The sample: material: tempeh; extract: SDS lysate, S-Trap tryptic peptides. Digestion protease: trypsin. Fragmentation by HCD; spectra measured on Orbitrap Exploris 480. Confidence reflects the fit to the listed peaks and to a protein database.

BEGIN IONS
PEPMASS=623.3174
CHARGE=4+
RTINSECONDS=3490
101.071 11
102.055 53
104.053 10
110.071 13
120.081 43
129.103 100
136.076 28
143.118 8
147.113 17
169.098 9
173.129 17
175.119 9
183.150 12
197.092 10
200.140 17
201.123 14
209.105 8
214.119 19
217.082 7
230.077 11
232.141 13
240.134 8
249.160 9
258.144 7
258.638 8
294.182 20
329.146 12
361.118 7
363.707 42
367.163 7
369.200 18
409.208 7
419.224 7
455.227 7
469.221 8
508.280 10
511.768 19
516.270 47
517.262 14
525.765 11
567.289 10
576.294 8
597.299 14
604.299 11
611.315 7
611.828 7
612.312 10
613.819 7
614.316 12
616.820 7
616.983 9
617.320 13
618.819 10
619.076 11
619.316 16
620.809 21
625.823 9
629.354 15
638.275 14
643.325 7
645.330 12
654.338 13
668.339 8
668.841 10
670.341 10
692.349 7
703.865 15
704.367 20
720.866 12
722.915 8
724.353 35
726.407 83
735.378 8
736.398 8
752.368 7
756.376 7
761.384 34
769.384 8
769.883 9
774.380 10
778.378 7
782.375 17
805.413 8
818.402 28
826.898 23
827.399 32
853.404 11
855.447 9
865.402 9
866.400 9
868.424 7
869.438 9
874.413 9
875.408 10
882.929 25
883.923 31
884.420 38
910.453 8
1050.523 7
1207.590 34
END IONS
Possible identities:
1) SGTRN[Deamidated]KEYLTVGVDNEPIFHGR [highly likely]
Backbone bonds with an ion: 16 of 21
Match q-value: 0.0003
Residues the ladder does not order: S1-K6
Assignments: imm(E) 102.055 | imm(H) 110.071 | imm(F) 120.081 | imm(Y) 136.076 | y1 175.119 | y2 232.141 | int. TVG-H2O 240.134 | int. TVG 258.144 | y4^2+ 258.638 | int. VDN 329.146 | y6^2+ 363.707 | y3 369.200 | y7-H2O^2+ 419.224 | b8^2+ 469.221 | y4 516.270 | b9^2+ 525.765 | b10-H2O^2+ 567.289 | b10^2+ 576.294 | b11-H2O^2+ 616.820 | prec-H2O^4+ 618.819 | y11^2+ 620.809 | b11^2+ 625.823 | y5 629.354 | b6 645.330 | b12^2+ 654.338 | y12^2+ 670.341 | b13^2+ 703.865 | b13^2+ M+1 704.367 | y13^2+ 720.866 | y6 726.407 | b14-H2O^2+ 752.368 | b14^2+ 761.384 | b7 774.380 | b15^2+ 818.402 | y7 855.447 | b16-NH3^2+ 874.413 | b16^2+ 882.929 | b9 1050.523